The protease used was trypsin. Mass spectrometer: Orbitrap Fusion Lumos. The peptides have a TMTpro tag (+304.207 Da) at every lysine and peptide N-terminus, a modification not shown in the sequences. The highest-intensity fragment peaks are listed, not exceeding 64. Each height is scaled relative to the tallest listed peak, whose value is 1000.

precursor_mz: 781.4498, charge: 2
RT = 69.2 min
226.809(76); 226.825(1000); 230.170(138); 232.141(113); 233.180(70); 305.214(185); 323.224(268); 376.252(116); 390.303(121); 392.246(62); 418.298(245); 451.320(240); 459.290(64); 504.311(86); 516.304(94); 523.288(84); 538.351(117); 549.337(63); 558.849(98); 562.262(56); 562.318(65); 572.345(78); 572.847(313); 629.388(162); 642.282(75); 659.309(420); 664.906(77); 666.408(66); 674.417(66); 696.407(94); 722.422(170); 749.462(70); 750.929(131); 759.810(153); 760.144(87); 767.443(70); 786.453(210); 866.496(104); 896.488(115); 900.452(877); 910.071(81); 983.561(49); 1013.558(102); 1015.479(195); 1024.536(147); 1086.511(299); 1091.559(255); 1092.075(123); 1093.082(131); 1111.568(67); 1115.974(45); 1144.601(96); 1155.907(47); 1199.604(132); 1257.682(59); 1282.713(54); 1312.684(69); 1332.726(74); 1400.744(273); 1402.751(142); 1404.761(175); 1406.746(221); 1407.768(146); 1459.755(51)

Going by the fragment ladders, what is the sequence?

The precursor m/z of 781.4498 at charge 2+ translates to a neutral mass of 1560.885 Da.

From a start of water plus a proton (19.018), the y ions read from the C-terminal end:
y1 451.320: +432.302 = K(+304.21)
y2 538.351: +87.031 = S
y3 666.408: +128.057 = Q
y5 866.496: +200.088 = a gap, perhaps A + E
y6 1013.558: +147.062 = F
y7 1144.601: +131.043 = M
Remainder from the last y ion to MH+: 417.29 = L/I with the terminal +304.21

b ladder, starting at 1.007 for a proton, read from the N-terminus:
b1 418.298: +417.291 = L/I with the terminal +304.21
b2 549.337: +131.039 = M
b3 696.407: +147.070 = F
b4 767.443: +71.036 = A
b5 896.488: +129.045 = E
b6 1024.536: +128.048 = Q
b7 1111.568: +87.032 = S
What remains between the final b ion and the whole peptide (MH+, less water)? 432.31 = K(+304.21)

The spectrum is assigned to LMFAEQSK, calculated mass 1560.883 Da. Caveat: nothing in these steps tells L from I.

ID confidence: very strong, 99%
Peaks accounted for:
| m/z | ion |
|---|---|
| 451.320 | y1 |
| 538.351 | y2 |
| 666.408 | y3 |
| 866.496 | y5 |
| 1013.558 | y6 |
| 1144.601 | y7 |
| 418.298 | b1 |
| 549.337 | b2 |
| 696.407 | b3 |
| 767.443 | b4 |
| 896.488 | b5 |
| 1024.536 | b6 |
| 1111.568 | b7 |
| 390.303 | a1 |
| 305.214 | cleaved tag |